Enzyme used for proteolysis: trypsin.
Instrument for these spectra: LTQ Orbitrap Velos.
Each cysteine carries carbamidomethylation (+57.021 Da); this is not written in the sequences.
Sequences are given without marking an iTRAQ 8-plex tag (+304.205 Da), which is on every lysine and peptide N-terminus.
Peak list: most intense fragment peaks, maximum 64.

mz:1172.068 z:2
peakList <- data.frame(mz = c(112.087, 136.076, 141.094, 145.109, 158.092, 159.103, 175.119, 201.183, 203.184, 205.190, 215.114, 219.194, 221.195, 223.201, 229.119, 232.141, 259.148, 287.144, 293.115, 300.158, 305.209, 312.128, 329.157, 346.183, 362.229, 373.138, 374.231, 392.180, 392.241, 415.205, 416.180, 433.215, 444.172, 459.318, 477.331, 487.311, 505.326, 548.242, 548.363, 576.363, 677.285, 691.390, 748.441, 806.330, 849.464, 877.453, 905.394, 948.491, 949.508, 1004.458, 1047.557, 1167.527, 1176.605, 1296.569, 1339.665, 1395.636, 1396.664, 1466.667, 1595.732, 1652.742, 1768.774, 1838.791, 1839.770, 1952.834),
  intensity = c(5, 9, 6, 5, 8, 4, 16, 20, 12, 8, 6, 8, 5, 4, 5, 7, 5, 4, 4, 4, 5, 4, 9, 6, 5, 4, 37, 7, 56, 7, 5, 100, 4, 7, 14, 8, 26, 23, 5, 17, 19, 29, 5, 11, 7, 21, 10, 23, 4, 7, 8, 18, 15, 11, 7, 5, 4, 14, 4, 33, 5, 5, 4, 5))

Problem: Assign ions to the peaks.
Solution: 175.119 y1, 232.141 y2, 346.183 y3, 433.215 y4, 548.242 y5, 677.285 y6, 806.330 y7, 905.394 y8, 1004.458 y9, 1167.527 y10, 1296.569 y11, 1395.636 y12, 1466.667 y13, 1595.732 y14, 1652.742 y15, 1838.791 y17, 392.241 b1, 505.326 b2, 576.363 b3, 691.390 b4, 877.453 b6, 948.491 b7, 1047.557 b8, 1176.605 b9, 1339.665 b10, 158.092 y1-NH3, 215.114 y2-NH3, 329.157 y3-NH3, 415.205 y4-H2O, 487.311 b2-H2O, 477.331 a2, 548.363 a3, 849.464 a6, 229.119 internal VE, 293.115 internal EY, 392.180 internal VEY, 112.087 Imm-R-NH3, 136.076 Imm-Y

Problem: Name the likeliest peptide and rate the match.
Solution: SLADGEAVEYVVEEDSNGR
Estimated confidence: high, 99%

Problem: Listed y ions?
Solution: y1, y2, y3, y4, y5, y6, y7, y8, y9, y10, y11, y12, y13, y14, y15 and y17.

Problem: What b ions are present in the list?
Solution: b1, b2, b3, b4, b6, b7, b8, b9 and b10.

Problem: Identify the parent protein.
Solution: CSD domain-containing protein (PTTT1_LOCUS41970, A0A8J9X8C8), residues 45 to 63.